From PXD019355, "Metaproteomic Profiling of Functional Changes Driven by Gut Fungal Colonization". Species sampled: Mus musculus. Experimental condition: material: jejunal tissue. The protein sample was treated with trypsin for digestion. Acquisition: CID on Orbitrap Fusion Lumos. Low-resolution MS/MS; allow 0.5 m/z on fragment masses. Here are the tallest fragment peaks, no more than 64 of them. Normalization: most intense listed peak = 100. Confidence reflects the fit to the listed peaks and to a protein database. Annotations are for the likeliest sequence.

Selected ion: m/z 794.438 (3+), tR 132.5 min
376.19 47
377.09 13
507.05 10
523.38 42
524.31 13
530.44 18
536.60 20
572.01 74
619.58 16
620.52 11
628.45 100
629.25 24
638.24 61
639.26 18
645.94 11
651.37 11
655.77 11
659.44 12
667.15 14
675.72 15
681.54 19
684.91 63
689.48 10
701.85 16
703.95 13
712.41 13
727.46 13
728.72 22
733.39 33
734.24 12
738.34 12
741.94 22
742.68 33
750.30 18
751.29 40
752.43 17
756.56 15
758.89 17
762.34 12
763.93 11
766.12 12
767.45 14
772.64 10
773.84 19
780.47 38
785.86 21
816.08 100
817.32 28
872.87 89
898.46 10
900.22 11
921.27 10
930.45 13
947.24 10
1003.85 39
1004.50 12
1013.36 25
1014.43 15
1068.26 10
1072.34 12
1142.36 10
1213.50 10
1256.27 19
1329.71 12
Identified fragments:
* 376.19 = y1
* 523.38 = y2
* 638.24 = y3
* 751.29 = y4
* 898.46 = y5
* 1013.36 = y6
* 655.77 = y9++
* 1142.36 = b9
* 572.01 = b9++
* 628.45 = b10++
* 684.91 = b11++
* 742.68 = b12++
* 816.08 = b13++
* 872.87 = b14++
* 1003.85 = b16++
* 733.39 = b12-H2O++ or y4-H2O
* 377.09 = y1 isotope
* 524.31 = y2 isotope
* 639.26 = y3 isotope
* 752.43 = y4 isotope
* 1014.43 = y6 isotope
Likeliest peptide: [+229.1629]-AQTPDSLEAILDFLDFK[+229.1629], probability 99%
Elemental formula: C104[13C]8H175N21[15N]2O33; Backbone bonds with an ion: 9 of 16; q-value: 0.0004; Source protein: Microsomal triglyceride transfer protein large subunit (Mttp, O08601); Peptide ends: one end was not made by the enzyme; Order not fixed by the main ion series: A1-E8